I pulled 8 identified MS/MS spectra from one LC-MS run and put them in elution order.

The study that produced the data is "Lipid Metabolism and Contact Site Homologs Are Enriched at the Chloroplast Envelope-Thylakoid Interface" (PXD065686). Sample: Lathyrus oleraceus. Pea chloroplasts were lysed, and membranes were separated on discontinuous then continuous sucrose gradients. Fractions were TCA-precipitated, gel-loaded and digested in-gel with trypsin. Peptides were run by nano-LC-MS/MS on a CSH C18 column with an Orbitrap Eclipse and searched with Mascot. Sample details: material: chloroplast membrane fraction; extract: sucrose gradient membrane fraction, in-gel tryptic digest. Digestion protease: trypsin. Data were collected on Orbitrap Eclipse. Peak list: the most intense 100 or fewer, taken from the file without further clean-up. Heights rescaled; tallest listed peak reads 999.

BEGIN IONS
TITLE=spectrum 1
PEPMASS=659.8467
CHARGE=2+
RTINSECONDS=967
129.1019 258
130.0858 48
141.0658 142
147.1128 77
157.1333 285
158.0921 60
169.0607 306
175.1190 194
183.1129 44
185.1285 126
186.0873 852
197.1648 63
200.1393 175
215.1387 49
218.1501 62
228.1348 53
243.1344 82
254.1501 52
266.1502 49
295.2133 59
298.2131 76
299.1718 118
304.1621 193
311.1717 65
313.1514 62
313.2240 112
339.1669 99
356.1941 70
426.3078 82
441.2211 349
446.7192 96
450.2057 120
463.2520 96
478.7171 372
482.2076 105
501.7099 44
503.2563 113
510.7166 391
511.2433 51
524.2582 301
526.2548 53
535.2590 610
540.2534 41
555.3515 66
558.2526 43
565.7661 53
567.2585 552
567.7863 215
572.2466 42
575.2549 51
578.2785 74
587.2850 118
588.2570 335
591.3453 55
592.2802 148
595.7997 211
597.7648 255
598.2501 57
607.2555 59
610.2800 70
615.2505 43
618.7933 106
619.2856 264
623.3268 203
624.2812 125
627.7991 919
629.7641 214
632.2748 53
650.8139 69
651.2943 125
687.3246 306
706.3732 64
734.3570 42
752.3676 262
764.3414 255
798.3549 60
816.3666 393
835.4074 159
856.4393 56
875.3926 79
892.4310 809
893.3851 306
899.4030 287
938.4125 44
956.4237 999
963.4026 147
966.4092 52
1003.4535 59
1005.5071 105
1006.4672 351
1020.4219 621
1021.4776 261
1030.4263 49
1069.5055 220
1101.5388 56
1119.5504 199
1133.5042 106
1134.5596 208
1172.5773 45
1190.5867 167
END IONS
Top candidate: KAILEGEDSSAAK
P(correct): 90%
Species: Pisum sativum
Marked peaks: 147.11 -> y1 +K, 218.15 -> y2 +A, 463.25 -> y5 +SSA, 578.28 -> y6 +D, 764.34 -> y8 +GE, 893.39 -> y9 +E, 1006.47 -> y10 +L, 1119.55 -> y11 +I, 1190.59 -> y12 +A, 595.80 -> y12++, 200.14 -> b2 +KA, 313.22 -> b3 +I, 426.31 -> b4 +L, 555.35 -> b5 +E, 856.44 -> b8 +GED, 1101.54 -> b11 +SSA, 1172.58 -> b12 +A, 129.10 -> y1-H2O, 130.09 -> y1-NH3, 587.29 -> y12-NH3++, 183.11 -> b2-NH3, 295.21 -> b3-H2O

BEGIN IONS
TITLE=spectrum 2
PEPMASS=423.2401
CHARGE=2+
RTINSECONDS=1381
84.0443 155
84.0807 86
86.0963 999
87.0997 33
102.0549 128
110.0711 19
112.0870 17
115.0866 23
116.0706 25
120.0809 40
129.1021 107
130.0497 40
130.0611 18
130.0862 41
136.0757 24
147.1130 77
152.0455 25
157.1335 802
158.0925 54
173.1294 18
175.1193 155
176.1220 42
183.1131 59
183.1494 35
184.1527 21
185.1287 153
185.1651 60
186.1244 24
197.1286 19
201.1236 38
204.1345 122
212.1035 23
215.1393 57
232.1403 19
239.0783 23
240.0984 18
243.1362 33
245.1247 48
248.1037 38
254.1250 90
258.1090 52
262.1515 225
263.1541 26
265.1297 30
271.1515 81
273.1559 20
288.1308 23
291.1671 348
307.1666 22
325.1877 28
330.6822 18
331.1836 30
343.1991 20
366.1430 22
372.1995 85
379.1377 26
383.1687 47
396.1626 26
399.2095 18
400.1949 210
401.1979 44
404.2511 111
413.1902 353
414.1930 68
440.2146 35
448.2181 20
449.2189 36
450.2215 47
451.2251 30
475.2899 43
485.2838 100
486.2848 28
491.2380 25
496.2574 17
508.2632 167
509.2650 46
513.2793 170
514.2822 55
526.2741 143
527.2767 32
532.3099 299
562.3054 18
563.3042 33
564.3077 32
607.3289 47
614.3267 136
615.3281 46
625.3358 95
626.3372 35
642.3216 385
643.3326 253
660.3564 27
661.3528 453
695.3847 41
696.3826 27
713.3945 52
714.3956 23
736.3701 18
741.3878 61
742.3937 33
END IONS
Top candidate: ALEGALSGK
P(correct): 99%
Species: Pisum sativum
Marked peaks: 147.11 -> y1 +K, 204.13 -> y2 +G, 291.17 -> y3 +S, 404.25 -> y4 +L, 475.29 -> y5 +A, 532.31 -> y6 +G, 661.35 -> y7 +E, 331.18 -> y7++, 185.13 -> b2 +AL, 129.10 -> y1-H2O, 130.09 -> y1-NH3, 186.12 -> y2-H2O, 273.16 -> y3-H2O, 157.13 -> a2, 173.13 -> LS-CO internal, 183.11 -> LS-H2O internal, 201.12 -> LS internal, 215.14 -> LE-CO internal, 240.10 -> EGA-H2O internal, 243.14 -> LE internal, 258.11 -> EGA internal, 84.04 -> imm(E-H2O), 84.08 -> imm(K-NH3), 86.10 -> imm(L/I), 102.05 -> imm(E), 87.10 -> imm(L/I) 13C

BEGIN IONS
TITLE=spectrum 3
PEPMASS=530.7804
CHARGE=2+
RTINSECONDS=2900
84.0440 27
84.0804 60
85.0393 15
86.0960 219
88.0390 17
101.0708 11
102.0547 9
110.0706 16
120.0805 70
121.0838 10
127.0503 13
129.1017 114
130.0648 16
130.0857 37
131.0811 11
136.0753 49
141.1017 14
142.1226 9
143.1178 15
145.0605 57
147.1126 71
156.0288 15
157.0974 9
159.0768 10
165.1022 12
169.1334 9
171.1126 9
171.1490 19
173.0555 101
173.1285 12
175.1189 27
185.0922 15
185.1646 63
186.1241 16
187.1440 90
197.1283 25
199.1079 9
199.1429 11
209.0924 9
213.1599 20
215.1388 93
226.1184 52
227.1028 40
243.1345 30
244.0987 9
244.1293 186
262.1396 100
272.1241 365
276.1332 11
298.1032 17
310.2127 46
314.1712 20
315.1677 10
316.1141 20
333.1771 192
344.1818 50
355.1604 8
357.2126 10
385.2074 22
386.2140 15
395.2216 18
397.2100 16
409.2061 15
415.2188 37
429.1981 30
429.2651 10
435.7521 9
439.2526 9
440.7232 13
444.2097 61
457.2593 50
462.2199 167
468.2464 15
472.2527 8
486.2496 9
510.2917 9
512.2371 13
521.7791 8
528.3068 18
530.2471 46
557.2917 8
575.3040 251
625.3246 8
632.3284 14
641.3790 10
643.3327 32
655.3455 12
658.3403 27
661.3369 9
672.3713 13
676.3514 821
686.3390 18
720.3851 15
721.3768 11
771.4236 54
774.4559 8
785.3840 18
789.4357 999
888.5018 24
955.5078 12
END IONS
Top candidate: DGVITLEADK
P(correct): 99%
Species: Pisum sativum
Marked peaks: 147.11 -> y1 +K, 262.14 -> y2 +D, 333.18 -> y3 +A, 462.22 -> y4 +E, 575.30 -> y5 +L, 676.35 -> y6 +T, 789.44 -> y7 +I, 395.22 -> y7++, 888.50 -> y8 +V, 173.06 -> b2 +DG, 272.12 -> b3 +V, 385.21 -> b4 +I, 129.10 -> y1-H2O, 130.09 -> y1-NH3, 315.17 -> y3-H2O, 444.21 -> y4-H2O, 557.29 -> y5-H2O, 658.34 -> y6-H2O, 771.42 -> y7-H2O, 435.75 -> y8-H2O++, 468.25 -> b5-H2O, 88.04 -> a1, 145.06 -> a2, 244.13 -> a3, 357.21 -> a4, 521.78 -> precursor-H2O++, 157.10 -> GV internal, 185.16 -> VI-CO internal, 187.14 -> IT-CO internal, 197.13 -> IT-H2O internal, 213.16 -> VI internal, 215.14 -> IT internal, 243.13 -> LE internal, 298.10 -> EAD-H2O internal, 314.17 -> LEA internal, 316.11 -> EAD internal, 344.18 -> TLE internal, 415.22 -> TLEA internal, 429.20 -> LEAD internal, 84.04 -> imm(E-H2O), 84.08 -> imm(K-NH3), 86.10 -> imm(L/I), 102.05 -> imm(E)

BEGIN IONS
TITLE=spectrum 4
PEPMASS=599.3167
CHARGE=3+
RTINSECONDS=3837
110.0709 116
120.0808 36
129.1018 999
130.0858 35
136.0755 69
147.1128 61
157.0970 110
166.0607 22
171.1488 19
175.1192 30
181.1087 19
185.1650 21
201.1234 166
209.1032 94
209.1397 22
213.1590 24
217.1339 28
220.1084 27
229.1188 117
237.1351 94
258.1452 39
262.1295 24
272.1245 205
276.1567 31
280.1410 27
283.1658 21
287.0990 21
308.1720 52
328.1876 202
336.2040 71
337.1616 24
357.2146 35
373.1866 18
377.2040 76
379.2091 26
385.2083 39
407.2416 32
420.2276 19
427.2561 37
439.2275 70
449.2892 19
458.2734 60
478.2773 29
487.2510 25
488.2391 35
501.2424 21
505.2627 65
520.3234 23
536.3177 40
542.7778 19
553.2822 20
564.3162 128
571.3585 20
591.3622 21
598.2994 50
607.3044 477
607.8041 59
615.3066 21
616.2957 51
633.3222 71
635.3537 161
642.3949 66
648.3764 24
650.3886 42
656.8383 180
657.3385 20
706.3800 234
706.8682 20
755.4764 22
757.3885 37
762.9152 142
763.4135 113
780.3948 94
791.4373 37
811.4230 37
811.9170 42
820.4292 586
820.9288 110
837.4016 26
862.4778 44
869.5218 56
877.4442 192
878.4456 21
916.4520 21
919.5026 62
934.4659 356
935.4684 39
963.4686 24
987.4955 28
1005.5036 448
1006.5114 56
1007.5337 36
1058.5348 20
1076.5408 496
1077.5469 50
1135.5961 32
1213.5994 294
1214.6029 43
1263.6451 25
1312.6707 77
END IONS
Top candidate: GVDLVVHAAGPFQQTEK
P(correct): 99%
Species: Pisum sativum
Marked peaks: 147.11 -> y1 +K, 276.16 -> y2 +E, 377.20 -> y3 +T, 505.26 -> y4 +Q, 633.32 -> y5 +Q, 780.39 -> y6 +F, 877.44 -> y7 +P, 439.23 -> y7++, 934.47 -> y8 +G, 1005.50 -> y9 +A, 1076.54 -> y10 +A, 1213.60 -> y11 +H, 607.30 -> y11++, 1312.67 -> y12 +V, 656.84 -> y12++, 762.92 -> y14++ +LV, 820.43 -> y15++ +D, 157.10 -> b2 +GV, 272.12 -> b3 +D, 385.21 -> b4 +L, 791.44 -> b8, 862.48 -> b9 +A, 919.50 -> b10 +G, 130.09 -> y1-NH3, 258.15 -> y2-H2O, 487.25 -> y4-H2O, 488.24 -> y4-NH3, 615.31 -> y5-H2O, 616.30 -> y5-NH3, 916.45 -> y8-H2O, 987.50 -> y9-H2O, 1058.53 -> y10-H2O, 811.42 -> y15-H2O++, 811.92 -> y15-NH3++, 129.10 -> a2, 357.21 -> a4, 181.11 -> HA-CO internal, 185.17 -> LV-CO internal, 201.12 -> DL-CO internal, 209.10 -> HA internal, 209.14 -> VH-CO internal, 213.16 -> LV internal, 229.12 -> DL internal, 237.14 -> VH internal, 280.14 -> HAA internal, 308.17 -> VHA internal, 328.19 -> VDL internal, 336.20 -> VVH internal, 337.16 -> HAAG internal, 373.19 -> PFQ internal, 379.21 -> VHAA internal, 407.24 -> VVHA internal, 427.26 -> VDLV internal, 449.29 -> LVVH internal, 110.07 -> imm(H), 120.08 -> imm(F), 607.80 -> y11++ 13C, 657.34 -> y12++ 13C, 763.41 -> y14++ 13C, 820.93 -> y15++ 13C, 878.45 -> y7 13C, 935.47 -> y8 13C, 1006.51 -> y9 13C, 1077.55 -> y10 13C, 1214.60 -> y11 13C

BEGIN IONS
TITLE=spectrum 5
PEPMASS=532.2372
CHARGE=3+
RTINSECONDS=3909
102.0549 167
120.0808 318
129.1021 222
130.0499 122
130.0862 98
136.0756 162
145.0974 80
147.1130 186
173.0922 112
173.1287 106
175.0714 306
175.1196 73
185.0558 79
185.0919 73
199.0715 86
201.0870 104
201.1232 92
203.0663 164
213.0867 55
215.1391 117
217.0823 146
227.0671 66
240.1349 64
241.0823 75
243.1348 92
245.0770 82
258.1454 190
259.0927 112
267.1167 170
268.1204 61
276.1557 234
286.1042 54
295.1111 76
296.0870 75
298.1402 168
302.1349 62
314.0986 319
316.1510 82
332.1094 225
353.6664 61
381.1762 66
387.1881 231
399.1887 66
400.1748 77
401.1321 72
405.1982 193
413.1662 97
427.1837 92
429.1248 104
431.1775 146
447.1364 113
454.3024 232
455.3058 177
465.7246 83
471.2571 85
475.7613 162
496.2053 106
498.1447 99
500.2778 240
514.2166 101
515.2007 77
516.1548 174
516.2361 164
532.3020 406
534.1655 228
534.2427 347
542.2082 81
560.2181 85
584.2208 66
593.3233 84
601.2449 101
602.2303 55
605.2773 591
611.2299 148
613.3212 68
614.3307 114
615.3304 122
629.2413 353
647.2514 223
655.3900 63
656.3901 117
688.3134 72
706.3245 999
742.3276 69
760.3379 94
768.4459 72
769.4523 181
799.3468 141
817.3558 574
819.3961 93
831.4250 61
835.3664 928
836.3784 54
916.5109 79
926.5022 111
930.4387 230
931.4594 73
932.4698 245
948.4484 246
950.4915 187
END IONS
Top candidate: DSEDSLLETAEEEK
P(correct): 99%
Marked peaks: 147.11 -> y1 +K, 276.16 -> y2 +E, 405.20 -> y3 +E, 534.24 -> y4 +E, 605.28 -> y5 +A, 706.32 -> y6 +T, 353.67 -> y6++, 835.37 -> y7 +E, 948.45 -> y8 +L, 203.07 -> b2 +DS, 332.11 -> b3 +E, 447.14 -> b4 +D, 534.17 -> b5 +S, 647.25 -> b6 +L, 760.34 -> b7 +L, 129.10 -> y1-H2O, 130.09 -> y1-NH3, 258.15 -> y2-H2O, 387.19 -> y3-H2O, 688.31 -> y6-H2O, 817.36 -> y7-H2O, 930.44 -> y8-H2O, 465.72 -> y8-H2O++, 185.06 -> b2-H2O, 314.10 -> b3-H2O, 429.12 -> b4-H2O, 516.15 -> b5-H2O, 629.24 -> b6-H2O, 742.33 -> b7-H2O, 175.07 -> a2, 145.10 -> TA-CO internal, 173.09 -> TA internal, 173.13 -> SL-CO internal, 199.07 -> SE-H2O internal, 201.09 -> AE internal, 201.12 -> SL internal, 215.14 -> LE-CO internal, 217.08 -> SE internal, 227.07 -> ED-H2O internal, 241.08 -> EE-H2O internal, 243.13 -> LE internal, 245.08 -> ED internal, 259.09 -> EE internal, 298.14 -> DSL-H2O internal, 302.13 -> ETA internal, 316.15 -> DSL internal, 431.18 -> ETAE internal, 102.05 -> imm(E)

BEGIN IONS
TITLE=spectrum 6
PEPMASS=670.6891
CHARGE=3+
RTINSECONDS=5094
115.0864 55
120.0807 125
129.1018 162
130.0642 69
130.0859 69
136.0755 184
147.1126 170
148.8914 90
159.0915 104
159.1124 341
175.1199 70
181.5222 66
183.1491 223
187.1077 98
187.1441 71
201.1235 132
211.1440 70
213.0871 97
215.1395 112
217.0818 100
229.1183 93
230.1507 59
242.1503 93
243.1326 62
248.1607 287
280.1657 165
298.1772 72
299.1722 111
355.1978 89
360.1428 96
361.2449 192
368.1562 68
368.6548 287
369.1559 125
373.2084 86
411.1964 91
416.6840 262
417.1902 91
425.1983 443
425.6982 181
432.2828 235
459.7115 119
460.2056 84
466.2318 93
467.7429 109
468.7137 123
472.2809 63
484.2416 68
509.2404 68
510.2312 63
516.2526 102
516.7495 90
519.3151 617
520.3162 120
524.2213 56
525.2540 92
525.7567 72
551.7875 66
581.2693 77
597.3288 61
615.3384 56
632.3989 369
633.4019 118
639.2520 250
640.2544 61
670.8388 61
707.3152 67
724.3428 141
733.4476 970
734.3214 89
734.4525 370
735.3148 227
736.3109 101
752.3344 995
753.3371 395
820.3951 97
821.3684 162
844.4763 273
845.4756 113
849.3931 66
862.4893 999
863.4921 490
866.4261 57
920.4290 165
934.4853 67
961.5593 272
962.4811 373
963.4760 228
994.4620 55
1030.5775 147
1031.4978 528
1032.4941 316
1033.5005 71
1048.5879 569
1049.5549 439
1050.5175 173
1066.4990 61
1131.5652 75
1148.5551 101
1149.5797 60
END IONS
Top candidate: GNAGSHDLPISVETLSALTK
P(correct): 99%
Species: Pisum sativum
Marked peaks: 147.11 -> y1 +K, 248.16 -> y2 +T, 361.24 -> y3 +L, 432.28 -> y4 +A, 519.32 -> y5 +S, 632.40 -> y6 +L, 733.45 -> y7 +T, 862.49 -> y8 +E, 961.56 -> y9 +V, 1048.59 -> y10 +S, 524.22 -> b6, 639.25 -> b7 +D, 752.33 -> b8 +L, 849.39 -> b9 +P, 425.20 -> b9++, 962.48 -> b10 +I, 525.25 -> b11++ +S, 129.10 -> y1-H2O, 130.09 -> y1-NH3, 230.15 -> y2-H2O, 844.48 -> y8-H2O, 472.28 -> y9-H2O++, 1030.58 -> y10-H2O, 734.32 -> b8-H2O, 735.31 -> b8-NH3, 368.16 -> b8-NH3++, 416.68 -> b9-NH3++, 1031.50 -> b11-H2O, 516.25 -> b11-H2O++, 724.34 -> a8, 159.11 -> SV-CO internal, 183.15 -> LP-CO internal, 187.11 -> SV internal, 187.14 -> TL-CO internal, 201.12 -> IS internal, 211.14 -> LP internal, 215.14 -> TL internal, 229.12 -> DL internal, 280.17 -> PIS-H2O internal, 298.18 -> PIS internal, 373.21 -> TLSA internal, 425.70 -> b9++ 13C, 516.75 -> b11-H2O++ 13C, 520.32 -> y5 13C, 525.76 -> b11++ 13C, 633.40 -> y6 13C, 640.25 -> b7 13C, 734.45 -> y7 13C, 753.34 -> b8 13C, 845.48 -> y8-H2O 13C, 863.49 -> y8 13C, 963.48 -> b10 13C, 1032.49 -> b11-H2O 13C, 1033.50 -> b11-H2O 13C2

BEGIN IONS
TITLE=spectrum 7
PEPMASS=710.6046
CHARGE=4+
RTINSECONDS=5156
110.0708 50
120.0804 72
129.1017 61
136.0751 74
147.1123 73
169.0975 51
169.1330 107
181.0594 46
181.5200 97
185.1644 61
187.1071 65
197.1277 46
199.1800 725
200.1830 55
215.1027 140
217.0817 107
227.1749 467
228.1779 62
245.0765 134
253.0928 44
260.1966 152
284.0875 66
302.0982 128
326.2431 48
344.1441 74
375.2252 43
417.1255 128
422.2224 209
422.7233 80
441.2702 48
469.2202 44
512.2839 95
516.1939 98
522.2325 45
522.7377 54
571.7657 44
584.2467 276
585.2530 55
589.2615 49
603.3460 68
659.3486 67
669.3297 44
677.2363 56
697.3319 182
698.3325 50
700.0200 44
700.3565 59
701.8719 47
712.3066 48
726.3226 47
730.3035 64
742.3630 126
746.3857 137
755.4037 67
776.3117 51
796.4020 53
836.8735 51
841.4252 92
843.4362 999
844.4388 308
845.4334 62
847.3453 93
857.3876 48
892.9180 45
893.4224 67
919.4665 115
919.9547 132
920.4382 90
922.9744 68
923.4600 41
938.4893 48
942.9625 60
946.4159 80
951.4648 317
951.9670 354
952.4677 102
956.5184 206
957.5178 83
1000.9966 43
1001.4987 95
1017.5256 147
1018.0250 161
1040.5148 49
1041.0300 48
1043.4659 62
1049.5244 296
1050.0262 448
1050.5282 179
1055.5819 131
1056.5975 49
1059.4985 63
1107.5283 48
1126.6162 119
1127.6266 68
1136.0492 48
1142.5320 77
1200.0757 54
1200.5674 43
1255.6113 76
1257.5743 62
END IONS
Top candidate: LLVDEGDPVGYGDHM[+15.9949]VAVLPSFHDIK
P(correct): 99%
Marked peaks: 147.11 -> y1 +K, 260.20 -> y2 +I, 375.23 -> y3 +D, 512.28 -> y4 +H, 659.35 -> y5 +F, 746.39 -> y6 +S, 843.44 -> y7 +P, 422.22 -> y7++, 956.52 -> y8 +L, 1055.58 -> y9 +V, 1126.62 -> y10 +A, 755.40 -> y13++ +HM[+15.9949]V, 841.43 -> y15++ +GD, 951.46 -> y17++ +GY, 1001.00 -> y18++ +V, 1049.52 -> y19++ +P, 700.02 -> y19+++, 1200.08 -> y22++ +EGD, 1257.57 -> y23++ +D, 227.17 -> b2 +LL, 326.24 -> b3 +V, 441.27 -> b4 +D, 742.36 -> b7 +EGD, 938.49 -> b9 +PV, 857.39 -> b16++, 892.92 -> b17++ +A, 129.10 -> y1-H2O, 919.47 -> y17-CH4SO++, 942.96 -> y17-NH3++, 1017.53 -> y19-CH4SO++, 1040.51 -> y19-H2O++, 1041.03 -> y19-NH3++, 199.18 -> a2, 169.13 -> PV-CO internal, 187.11 -> VD-CO internal, 197.13 -> PV internal, 215.10 -> VD internal, 217.08 -> DE-CO internal, 245.08 -> DE internal, 253.09 -> DH internal, 284.09 -> DEG-H2O internal, 302.10 -> DEG internal, 344.14 -> VDE internal, 417.13 -> DEGD internal, 469.22 -> PSFH internal, 584.25 -> PSFHD internal, 589.26 -> PVGYGD internal, 697.33 -> PSFHDI internal, 110.07 -> imm(H), 120.08 -> imm(F), 136.08 -> imm(Y), 200.18 -> a2 13C, 228.18 -> b2 13C, 422.72 -> y7++ 13C, 585.25 -> PSFHD internal 13C, 698.33 -> PSFHDI internal 13C, 700.36 -> y19+++ 13C, 844.44 -> y7 13C, 893.42 -> b17++ 13C, 951.97 -> y17++ 13C, 952.47 -> y17++ 13C2, 957.52 -> y8 13C, 1001.50 -> y18++ 13C, 1018.03 -> y19-CH4SO++ 13C, 1050.03 -> y19++ 13C, 1050.53 -> y19++ 13C2, 1127.63 -> y10 13C, 1200.57 -> y22++ 13C

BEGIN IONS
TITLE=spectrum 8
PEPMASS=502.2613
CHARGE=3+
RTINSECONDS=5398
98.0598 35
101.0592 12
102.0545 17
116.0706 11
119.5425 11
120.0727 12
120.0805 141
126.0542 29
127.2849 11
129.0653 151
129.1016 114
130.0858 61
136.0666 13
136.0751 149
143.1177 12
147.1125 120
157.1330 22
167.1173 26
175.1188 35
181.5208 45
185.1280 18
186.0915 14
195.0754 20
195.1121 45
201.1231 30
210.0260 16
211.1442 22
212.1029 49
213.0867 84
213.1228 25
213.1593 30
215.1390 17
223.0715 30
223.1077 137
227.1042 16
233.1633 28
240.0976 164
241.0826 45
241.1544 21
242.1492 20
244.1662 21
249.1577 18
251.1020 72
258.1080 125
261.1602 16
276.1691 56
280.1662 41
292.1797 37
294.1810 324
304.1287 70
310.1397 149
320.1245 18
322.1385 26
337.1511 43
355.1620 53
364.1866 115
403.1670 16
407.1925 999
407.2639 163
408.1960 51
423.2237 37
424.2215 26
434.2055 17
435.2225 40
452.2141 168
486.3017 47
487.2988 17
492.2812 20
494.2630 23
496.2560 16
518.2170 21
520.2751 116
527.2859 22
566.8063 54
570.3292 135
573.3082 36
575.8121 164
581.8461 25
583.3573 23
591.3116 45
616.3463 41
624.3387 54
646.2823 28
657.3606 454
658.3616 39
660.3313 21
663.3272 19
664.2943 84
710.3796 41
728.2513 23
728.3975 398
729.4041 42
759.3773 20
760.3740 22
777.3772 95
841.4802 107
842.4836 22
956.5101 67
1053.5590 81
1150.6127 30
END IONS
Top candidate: EQPPPDLASYLFK
P(correct): 99%
Species: Pisum sativum
Marked peaks: 147.11 -> y1 +K, 294.18 -> y2 +F, 407.26 -> y3 +L, 570.33 -> y4 +Y, 657.36 -> y5 +S, 728.40 -> y6 +A, 841.48 -> y7 +L, 956.51 -> y8 +D, 1053.56 -> y9 +P, 527.29 -> y9++, 1150.61 -> y10 +P, 575.81 -> y10++, 624.34 -> y11++ +P, 258.11 -> b2 +EQ, 355.16 -> b3 +P, 452.21 -> b4 +P, 664.29 -> b6 +PD, 777.38 -> b7 +L, 129.10 -> y1-H2O, 130.09 -> y1-NH3, 276.17 -> y2-H2O, 710.38 -> y6-H2O, 566.81 -> y10-H2O++, 240.10 -> b2-H2O, 241.08 -> b2-NH3, 337.15 -> b3-H2O, 434.21 -> b4-H2O, 646.28 -> b6-H2O, 102.05 -> a1, 424.22 -> a4, 496.26 -> precursor-H2O+++, 157.13 -> LA-CO internal, 167.12 -> PP-CO internal, 185.13 -> LA internal, 195.11 -> PP internal, 213.09 -> PD internal, 223.11 -> SY-CO internal, 233.16 -> LF-CO internal, 251.10 -> SY internal, 261.16 -> LF internal, 304.13 -> ASY-H2O internal, 310.14 -> PPD internal, 322.14 -> ASY internal, 364.19 -> SYL internal, 407.19 -> PPPD internal, 423.22 -> PPDL internal, 435.22 -> LASY internal, 494.26 -> PPDLA internal, 520.28 -> PPPDL internal, 591.31 -> PPPDLA internal, 120.08 -> imm(F), 136.08 -> imm(Y), 408.20 -> PPPD internal 13C, 658.36 -> y5 13C, 729.40 -> y6 13C, 842.48 -> y7 13C